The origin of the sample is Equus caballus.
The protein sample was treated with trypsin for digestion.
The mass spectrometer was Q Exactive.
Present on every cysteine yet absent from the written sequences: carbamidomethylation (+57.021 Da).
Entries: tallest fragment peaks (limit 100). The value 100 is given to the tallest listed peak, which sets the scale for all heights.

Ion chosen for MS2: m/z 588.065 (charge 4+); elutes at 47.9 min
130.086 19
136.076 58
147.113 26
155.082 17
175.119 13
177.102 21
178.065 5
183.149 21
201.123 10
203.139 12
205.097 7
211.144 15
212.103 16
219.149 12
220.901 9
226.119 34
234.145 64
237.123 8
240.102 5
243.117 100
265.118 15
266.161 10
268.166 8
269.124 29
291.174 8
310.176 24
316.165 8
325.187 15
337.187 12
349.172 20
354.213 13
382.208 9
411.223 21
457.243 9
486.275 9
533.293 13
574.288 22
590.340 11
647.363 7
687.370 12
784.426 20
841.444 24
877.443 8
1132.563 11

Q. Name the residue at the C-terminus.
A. Residue: lysine (K).

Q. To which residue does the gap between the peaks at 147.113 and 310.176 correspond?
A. It works out to 163.063, which fits tyrosine (Y) (residue mass 163.063).

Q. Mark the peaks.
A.
130.09 y1-NH3
136.08 imm. Y
147.11 y1
266.16 b2
268.17 internal-GPL
269.12 internal-PNG
310.18 y2
325.19 internal-PQV
354.21 internal-KPQ
382.21 internal-PNGI
411.22 y3
486.28 b9 2+
574.29 y4
590.34 b5
687.37 y5
784.43 y6
841.44 y7
1132.56 y10

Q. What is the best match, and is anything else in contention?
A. HKPQVPNGIFVSGFGPLYTYK (confidence 99%)

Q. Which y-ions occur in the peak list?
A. y1, y2, y3, y4, y5, y6, y7 and y10.

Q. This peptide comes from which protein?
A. Complement component 4 binding protein alpha (C4BPA, A0A3Q2HVB6), residues 358 to 378.

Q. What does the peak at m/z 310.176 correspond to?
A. At m/z 310.176 the ion is y2, which denotes the last 2 residues (YK), charge 1+.

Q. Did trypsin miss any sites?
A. It has none.